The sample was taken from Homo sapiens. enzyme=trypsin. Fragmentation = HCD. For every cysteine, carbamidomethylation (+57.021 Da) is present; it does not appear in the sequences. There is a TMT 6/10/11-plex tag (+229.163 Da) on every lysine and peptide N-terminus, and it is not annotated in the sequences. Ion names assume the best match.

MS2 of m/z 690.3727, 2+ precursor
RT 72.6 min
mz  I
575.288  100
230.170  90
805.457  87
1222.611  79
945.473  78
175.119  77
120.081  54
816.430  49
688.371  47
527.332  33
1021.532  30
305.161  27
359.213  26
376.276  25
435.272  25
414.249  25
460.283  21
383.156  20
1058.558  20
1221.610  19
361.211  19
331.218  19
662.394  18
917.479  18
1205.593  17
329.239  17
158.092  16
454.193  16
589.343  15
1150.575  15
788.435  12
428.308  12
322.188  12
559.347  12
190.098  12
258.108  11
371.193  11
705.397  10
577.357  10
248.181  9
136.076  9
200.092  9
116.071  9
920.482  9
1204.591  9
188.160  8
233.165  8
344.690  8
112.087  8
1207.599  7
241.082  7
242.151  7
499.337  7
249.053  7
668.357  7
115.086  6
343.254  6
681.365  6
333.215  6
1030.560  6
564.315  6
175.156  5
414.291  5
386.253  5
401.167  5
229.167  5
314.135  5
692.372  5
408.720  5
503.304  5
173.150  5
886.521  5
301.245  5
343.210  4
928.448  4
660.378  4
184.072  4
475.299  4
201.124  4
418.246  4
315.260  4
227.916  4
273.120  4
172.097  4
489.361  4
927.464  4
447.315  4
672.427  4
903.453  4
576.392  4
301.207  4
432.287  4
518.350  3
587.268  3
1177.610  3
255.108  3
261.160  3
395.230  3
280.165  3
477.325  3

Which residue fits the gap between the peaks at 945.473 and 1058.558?
That is a gap of 113.085, so it matches leucine or isoleucine (L/I) (residue mass 113.084).

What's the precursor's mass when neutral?
Applying (m/z − 1.00728) × 2 yields 1378.731 Da.

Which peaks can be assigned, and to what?
- y1 +R, 175.119
- y2 +F, 322.188
- y3 +L, 435.272
- y4 +E, 564.315
- y5 +Q, 692.372
- y6 +L, 805.457
- y7 +D, 920.482
- y8 +T, 1021.532
- b1 +E, 359.213
- b3 +TD, 575.288
- b4 +L, 688.371
- b5 +Q, 816.430
- b6 +E, 945.473
- b7 +L, 1058.558
- y1-17, 158.092
- y2-17, 305.161
- y3-17, 418.246
- y6-17, 788.435
- y7-17, 903.453
- b6-18, 927.464
- b6-17, 928.448
- a1, 331.218
- a4, 660.378
- a6, 917.479
- a7, 1030.560
- parent-18(2+), 681.365
- int LF-28, 233.165
- int LQ, 242.151
- int QE, 258.108
- int LF, 261.160
- int LQE, 371.193
- imm(R-17), 112.087
- imm(F), 120.081
- intact tag, 230.170

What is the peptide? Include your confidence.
{"ETDLQELFR": 0.99}

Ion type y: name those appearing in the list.
y1, y2, y3, y4, y5, y6, y7 and y8.

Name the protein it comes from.
Eukaryotic translation initiation factor 3 subunit G (EIF3G, O75821), residues 252 to 260.